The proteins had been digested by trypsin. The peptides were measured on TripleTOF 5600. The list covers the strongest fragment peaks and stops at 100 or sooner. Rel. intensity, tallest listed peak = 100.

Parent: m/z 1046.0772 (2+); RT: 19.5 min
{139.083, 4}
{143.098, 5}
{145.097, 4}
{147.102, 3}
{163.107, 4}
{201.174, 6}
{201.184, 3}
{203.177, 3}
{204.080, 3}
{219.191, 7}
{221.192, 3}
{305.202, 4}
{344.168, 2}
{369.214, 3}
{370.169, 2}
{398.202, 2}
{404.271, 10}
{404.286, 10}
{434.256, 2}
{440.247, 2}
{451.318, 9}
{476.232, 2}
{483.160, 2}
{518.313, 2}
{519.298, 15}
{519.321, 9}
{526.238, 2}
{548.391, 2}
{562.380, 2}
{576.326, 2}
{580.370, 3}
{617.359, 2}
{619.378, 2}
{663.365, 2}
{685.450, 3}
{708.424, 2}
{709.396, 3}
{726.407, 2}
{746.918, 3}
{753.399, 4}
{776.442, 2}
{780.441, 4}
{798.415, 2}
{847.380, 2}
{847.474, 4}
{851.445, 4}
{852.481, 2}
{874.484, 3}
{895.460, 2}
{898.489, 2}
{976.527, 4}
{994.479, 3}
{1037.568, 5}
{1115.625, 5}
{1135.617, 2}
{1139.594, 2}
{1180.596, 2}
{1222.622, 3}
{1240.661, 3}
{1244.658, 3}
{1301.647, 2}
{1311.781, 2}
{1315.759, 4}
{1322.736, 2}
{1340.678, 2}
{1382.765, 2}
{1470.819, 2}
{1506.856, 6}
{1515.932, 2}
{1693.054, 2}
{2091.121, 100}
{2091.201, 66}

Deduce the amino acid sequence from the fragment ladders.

A precursor at m/z 1046.0772 with charge 2+ means a neutral mass of 2090.140 Da.

Reading from the C-terminal end, the y series starts at water plus a proton (19.018):
y1 451.318: +432.300 = K(+304.21)
y2 580.370: +129.052 = E
y3 709.396: +129.026 = E
y4 780.441: +71.045 = A
Intact peptide (MH+) less the final y ion: 1310.71 = a gap of unknown composition

b-ion series, N-terminus onward, starting at 1.007 (a proton):
b1 404.286: +403.279 = V with the terminal +304.21
b2 519.298: +115.012 = perhaps D
b3 576.326: +57.028 = G
b4 663.365: +87.039 = S
b5 776.442: +113.077 = L/I
b6 847.474: +71.032 = A
b7 976.527: +129.053 = E
b8 1139.594: +163.067 = Y

b 1139.594 plus y 780.441 differs from the neutral mass plus two protons by 172.12 = a gap of unknown composition

Sequence with mass gaps: [iTRAQ8plex]-V{115.012}GSLAEY{172.12}AEEK[iTRAQ8plex]. L is written for L/I.

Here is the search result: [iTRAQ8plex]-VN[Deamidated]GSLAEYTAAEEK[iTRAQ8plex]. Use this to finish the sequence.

115.012: N[Deamidated], 115.027 by calculation
172.12: TA, 172.085 by calculation
Whole peptide: calculated 2090.099 Da, measured 2090.140.

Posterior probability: 99%
Peaks accounted for:
b2: 519.298
b1: 404.286
y1: 451.318
y4: 780.441
b7: 976.527
b6: 847.474
y3: 709.396
y2: 580.370
b9-H2O: 1222.622
b5: 776.442
b3: 576.326
b8: 1139.594
b4: 663.365